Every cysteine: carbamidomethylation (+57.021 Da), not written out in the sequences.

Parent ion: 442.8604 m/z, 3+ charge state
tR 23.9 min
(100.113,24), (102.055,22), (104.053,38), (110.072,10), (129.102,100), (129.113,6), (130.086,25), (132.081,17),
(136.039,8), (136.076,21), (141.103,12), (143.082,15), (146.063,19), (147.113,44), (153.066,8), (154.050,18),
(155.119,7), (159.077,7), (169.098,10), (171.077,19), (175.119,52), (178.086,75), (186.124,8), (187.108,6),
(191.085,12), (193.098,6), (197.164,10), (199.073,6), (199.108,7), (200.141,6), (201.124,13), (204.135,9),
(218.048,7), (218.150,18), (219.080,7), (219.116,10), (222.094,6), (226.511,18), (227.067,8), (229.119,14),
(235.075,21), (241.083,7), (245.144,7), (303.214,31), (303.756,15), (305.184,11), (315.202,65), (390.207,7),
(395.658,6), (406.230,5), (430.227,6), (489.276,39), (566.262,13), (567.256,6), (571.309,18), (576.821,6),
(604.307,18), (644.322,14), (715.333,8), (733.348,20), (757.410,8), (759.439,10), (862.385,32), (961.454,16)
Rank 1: M(+15.99)SMVEEDGEKR, moderate; else MSM(+15.99)VEEDGEKR, very low
The site of the modification is ambiguous.
Protein: Glycogen phosphorylase (Glyp, Q9XTL9); Protein positions: 429-439; Taxon: Drosophila melanogaster
Annotated peaks for the first candidate:
102.06  imm. E
104.05  imm. M
129.11  imm. R
171.08  b2-CH4SO
175.12  y1
235.08  b2
245.14  y4++
303.21  y2
489.28  y4
604.31  y5
715.33  y6-H2O
733.35  y6
862.39  y7
961.45  y8
Likely co-fragmented peptide: KLDVDPAK/2 at m/z 443.26, with y1 147.11, y2 218.15, y3 315.20, y4 430.23, b5 571.31, y6 644.32, y7 757.41

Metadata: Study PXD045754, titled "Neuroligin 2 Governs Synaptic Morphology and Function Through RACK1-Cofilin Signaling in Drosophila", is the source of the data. Sample origin: Drosophila melanogaster. Conditions of this sample: extract: affinity pull-down. Protein cleavage by trypsin. The measurements used Q Exactive as the mass spectrometer and HCD for fragmentation.